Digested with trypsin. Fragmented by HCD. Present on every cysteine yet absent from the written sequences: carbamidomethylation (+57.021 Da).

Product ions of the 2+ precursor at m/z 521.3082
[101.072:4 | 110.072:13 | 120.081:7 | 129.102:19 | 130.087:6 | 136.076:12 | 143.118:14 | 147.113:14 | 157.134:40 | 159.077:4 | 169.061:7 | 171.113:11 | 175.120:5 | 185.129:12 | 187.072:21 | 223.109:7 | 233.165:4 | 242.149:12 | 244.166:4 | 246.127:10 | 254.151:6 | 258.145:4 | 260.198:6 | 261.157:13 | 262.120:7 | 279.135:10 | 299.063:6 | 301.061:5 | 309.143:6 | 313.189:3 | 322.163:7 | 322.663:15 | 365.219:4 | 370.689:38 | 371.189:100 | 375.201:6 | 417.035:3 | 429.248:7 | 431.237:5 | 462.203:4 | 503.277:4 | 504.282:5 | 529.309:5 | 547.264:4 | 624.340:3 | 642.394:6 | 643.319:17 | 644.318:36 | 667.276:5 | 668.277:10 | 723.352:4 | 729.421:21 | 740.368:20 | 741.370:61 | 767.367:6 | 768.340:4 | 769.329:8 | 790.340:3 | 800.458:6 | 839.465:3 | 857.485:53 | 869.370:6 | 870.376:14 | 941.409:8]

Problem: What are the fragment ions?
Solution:
ion	m/z
y1 +K	147.113
y2 +P	244.166
y4 +ER	529.309
y5 +I	642.394
y6 +S	729.421
y6(2+)	365.219
y7 +A	800.458
y8 +G	857.485
y8(2+)	429.248
b2 +AI	185.129
b3 +G	242.149
b4 +A	313.189
y1-18	129.102
y1-17	130.087
y8-18	839.465
b7-18	624.340
a2	157.134

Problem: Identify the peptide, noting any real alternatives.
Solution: AIGASIERPK
Probability: 0.99